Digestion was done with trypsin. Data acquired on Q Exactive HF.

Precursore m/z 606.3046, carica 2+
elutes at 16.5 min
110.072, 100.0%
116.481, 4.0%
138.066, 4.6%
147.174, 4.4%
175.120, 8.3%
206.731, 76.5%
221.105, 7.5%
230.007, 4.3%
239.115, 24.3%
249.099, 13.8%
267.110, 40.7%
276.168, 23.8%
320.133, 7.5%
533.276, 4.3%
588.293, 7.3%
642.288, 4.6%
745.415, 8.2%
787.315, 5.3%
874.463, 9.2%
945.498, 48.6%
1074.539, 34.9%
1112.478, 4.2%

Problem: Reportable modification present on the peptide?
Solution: No modification to report.

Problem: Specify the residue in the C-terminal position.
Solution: That is arginine (R).

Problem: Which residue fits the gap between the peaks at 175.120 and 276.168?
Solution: The separation is 101.048, consistent with threonine (T) at residue mass 101.048.

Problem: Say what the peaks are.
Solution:
  110.072 Imm-H
  175.120 y1
  239.115 a2
  249.099 b2-H2O
  267.110 b2
  276.168 y2
  320.133 b3-H2O
  533.276 y4
  745.415 y6
  874.463 y7
  945.498 y8
  1074.539 y9

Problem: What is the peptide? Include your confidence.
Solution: HEAEVLQETR
Reliability: 99%